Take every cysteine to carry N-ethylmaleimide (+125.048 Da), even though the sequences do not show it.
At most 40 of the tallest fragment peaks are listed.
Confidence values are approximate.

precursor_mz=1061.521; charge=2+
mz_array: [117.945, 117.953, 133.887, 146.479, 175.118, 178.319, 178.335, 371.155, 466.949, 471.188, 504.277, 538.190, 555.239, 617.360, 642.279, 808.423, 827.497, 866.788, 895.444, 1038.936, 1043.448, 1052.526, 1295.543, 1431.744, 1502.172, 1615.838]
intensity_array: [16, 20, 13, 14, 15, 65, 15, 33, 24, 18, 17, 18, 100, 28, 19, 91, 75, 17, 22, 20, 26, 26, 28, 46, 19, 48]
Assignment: ASSSSSPSPSADPHPILSELR
Probability correct: 90%
Formula: C89H144N26O34; Intensity explained: 64%; Backbone bonds with an ion: 7 of 20; Neutral mass: 2121.027 Da; Termini: one end was not made by the enzyme; Residues the ladder does not order: A1-S4, P7-S8, P9-H14, P15-I16, S18-L20
Labelled peaks:
m/z 175.118: y1
m/z 504.277: y4
m/z 617.360: y5
m/z 827.497: y7
m/z 1431.744: y13
m/z 1615.838: y15
m/z 808.423: y15(2+)
m/z 895.444: y17(2+)
m/z 1295.543: b14
m/z 1052.526: prec-H2O(2+)
m/z 371.155: int(PSAD)
m/z 555.239: int(PSPSAD)

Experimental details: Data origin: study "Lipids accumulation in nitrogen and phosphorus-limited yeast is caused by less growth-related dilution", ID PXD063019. The study covers Yarrowia lipolytica and Rhodotorula toruloides. The sample: strain: IFO0880; material: cells; method: label-free data-dependent acquisition, Orbitrap Fusion Lumos. For digestion, trypsin was used. For these spectra the fragmentation method was HCD.